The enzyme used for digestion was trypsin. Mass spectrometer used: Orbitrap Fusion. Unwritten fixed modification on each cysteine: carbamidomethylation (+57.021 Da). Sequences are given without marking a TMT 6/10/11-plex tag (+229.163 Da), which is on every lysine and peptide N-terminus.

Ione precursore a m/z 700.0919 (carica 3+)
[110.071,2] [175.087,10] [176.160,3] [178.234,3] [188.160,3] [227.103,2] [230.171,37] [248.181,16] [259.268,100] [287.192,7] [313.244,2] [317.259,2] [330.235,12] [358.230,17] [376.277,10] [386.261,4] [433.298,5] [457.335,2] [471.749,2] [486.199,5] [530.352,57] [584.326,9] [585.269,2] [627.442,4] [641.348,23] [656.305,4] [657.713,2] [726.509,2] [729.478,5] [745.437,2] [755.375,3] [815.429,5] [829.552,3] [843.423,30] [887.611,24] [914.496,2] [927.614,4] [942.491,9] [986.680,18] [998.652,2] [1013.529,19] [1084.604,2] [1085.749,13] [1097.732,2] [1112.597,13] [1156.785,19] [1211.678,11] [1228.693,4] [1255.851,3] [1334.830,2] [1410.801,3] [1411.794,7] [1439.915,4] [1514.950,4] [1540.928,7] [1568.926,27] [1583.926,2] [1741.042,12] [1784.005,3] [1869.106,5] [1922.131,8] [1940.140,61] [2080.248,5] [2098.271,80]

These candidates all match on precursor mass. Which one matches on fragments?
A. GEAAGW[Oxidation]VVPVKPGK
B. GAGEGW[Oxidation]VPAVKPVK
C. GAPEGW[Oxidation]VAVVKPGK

Final answer: C, GAPEGW[Oxidation]VAVVKPGK.

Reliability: fairly high
What each peak is:
- 227.103: int. PE
- 230.171: whole tag
- 287.192: b(1)
- 330.235: a(2)
- 358.230: b(2)
- 376.277: y(1)
- 433.298: y(2)
- 457.335: int. VK
- 486.199: int. PEGW[Oxidation]
- 530.352: y(3)
- 584.326: b(4)
- 585.269: int. PEGW[Oxidation]V
- 627.442: int. AVVK
- 641.348: b(5)
- 656.305: int. PEGW[Oxidation]VA
- 815.429: a(6)
- 843.423: b(6)
- 887.611: y(4)
- 914.496: a(7)
- 942.491: b(7)
- 986.680: y(5)
- 1013.529: b(8)
- 1084.604: a(9)
- 1085.749: y(6)
- 1112.597: b(9)
- 1156.785: y(7)
- 1255.851: y(8)
- 1514.950: y(10)
- 1540.928: a(11)
- 1568.926: b(11)
- 1741.042: y(12)
- 2098.271: p